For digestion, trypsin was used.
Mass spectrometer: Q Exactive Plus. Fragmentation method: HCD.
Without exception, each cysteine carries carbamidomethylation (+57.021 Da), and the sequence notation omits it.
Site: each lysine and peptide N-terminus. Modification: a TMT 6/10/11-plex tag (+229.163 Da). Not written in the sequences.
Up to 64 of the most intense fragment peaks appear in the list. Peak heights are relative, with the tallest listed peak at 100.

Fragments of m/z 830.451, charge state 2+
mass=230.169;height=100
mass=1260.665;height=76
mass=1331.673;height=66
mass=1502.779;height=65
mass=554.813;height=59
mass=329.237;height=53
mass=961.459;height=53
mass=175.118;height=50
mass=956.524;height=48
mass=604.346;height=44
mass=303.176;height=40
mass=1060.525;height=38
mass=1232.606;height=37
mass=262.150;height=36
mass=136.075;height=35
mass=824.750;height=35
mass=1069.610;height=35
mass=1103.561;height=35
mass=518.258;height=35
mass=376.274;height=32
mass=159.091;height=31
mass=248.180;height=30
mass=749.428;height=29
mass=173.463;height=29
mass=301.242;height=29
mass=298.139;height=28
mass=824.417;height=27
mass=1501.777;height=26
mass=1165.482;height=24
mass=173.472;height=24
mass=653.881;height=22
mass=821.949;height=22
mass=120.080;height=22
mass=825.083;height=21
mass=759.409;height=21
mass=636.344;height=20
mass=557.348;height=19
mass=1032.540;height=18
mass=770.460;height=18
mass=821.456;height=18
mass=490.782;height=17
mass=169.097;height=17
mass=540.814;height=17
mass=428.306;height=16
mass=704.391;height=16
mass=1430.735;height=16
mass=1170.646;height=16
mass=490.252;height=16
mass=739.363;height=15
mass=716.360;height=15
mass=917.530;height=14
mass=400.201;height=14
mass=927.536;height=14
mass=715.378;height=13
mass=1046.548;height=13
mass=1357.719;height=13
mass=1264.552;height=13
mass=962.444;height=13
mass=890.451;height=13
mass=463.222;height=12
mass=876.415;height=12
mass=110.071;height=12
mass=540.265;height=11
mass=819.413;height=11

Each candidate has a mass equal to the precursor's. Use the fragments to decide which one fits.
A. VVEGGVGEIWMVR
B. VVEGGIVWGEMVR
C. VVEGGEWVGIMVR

(A)
The counts of b and y ions that match are 13 for A, 9 for B and 8 for C.

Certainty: strong, 90%
What each peak is: {"imm W": 159.09, "y1": 175.12, "cleaved tag": 230.17, "a1": 301.24, "b1": 329.24, "b2": 428.31, "b3": 557.35, "y5": 704.39, "b6": 770.46, "parent-18^2": 821.46, "parent-17^2": 821.95, "y7": 890.45, "b8": 956.52, "y9": 1046.55, "b9": 1069.61, "y10": 1103.56, "y11": 1232.61, "y12": 1331.67}